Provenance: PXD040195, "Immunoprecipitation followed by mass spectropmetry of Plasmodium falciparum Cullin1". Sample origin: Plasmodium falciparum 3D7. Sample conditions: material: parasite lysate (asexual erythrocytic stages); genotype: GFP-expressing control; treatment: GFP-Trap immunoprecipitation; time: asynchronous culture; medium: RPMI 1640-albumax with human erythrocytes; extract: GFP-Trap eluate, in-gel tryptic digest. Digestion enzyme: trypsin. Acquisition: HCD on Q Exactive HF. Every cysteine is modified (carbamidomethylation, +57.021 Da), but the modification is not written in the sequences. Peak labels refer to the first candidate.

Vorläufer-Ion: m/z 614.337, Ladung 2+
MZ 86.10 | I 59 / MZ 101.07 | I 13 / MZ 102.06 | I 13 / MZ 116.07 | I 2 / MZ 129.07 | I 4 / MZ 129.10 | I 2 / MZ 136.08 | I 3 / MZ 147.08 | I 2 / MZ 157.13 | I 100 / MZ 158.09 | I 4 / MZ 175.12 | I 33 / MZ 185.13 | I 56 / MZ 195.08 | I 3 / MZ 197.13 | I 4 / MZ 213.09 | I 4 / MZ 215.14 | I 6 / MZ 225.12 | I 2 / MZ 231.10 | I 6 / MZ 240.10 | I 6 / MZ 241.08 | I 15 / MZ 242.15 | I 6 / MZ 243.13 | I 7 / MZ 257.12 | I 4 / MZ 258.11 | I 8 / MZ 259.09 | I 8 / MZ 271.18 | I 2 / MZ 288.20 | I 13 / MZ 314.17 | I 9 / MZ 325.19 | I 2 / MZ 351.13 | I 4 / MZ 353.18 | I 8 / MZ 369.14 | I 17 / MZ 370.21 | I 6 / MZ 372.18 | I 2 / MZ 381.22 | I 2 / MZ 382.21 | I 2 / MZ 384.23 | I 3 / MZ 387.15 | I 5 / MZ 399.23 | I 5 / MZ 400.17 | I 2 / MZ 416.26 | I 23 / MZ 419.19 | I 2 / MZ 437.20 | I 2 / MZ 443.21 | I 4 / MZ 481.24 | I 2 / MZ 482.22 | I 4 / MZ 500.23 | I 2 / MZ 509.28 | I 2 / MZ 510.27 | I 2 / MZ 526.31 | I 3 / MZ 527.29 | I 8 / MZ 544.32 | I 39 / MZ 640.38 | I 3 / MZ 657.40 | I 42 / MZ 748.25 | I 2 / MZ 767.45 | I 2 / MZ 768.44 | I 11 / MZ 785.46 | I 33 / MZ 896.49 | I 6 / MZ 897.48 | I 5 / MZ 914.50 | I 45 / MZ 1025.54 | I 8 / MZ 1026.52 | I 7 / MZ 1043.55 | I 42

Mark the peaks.
m/z 175.12: y1+
m/z 288.20: y2+
m/z 416.26: y3+
m/z 544.32: y4+
m/z 657.40: y5+
m/z 785.46: y6+
m/z 914.50: y7+
m/z 1043.55: y8+
m/z 185.13: b2+
m/z 314.17: b3+
m/z 443.21: b4+
m/z 158.09: y1-NH3+
m/z 271.18: y2-NH3+
m/z 399.23: y3-NH3+
m/z 526.31: y4-H2O+
m/z 527.29: y4-NH3+
m/z 640.38: y5-NH3+
m/z 768.44: y6-NH3+
m/z 896.49: y7-H2O+
m/z 897.48: y7-NH3+
m/z 1025.54: y8-H2O+
m/z 1026.52: y8-NH3+
m/z 157.13: a2+
m/z 215.14: internal LE-CO
m/z 225.12: internal LE-H2O
m/z 231.10: internal EE-CO
m/z 240.10: internal EQ-H2O
m/z 241.08: internal EE-H2O
m/z 242.15: internal QL
m/z 243.13: internal LE
m/z 257.12: internal QQ
m/z 258.11: internal EQ
m/z 259.09: internal EE
m/z 369.14: internal EEQ-H2O
m/z 370.21: internal QLQ
m/z 372.18: internal LEE
m/z 387.15: internal EEQ
m/z 500.23: internal LEEQ
m/z 86.10: Imm-L/I
m/z 101.07: Imm-Q
m/z 102.06: Imm-E

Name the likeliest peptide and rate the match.
ALEEQLQQIR [0.99]

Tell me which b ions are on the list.
b2, b3 and b4.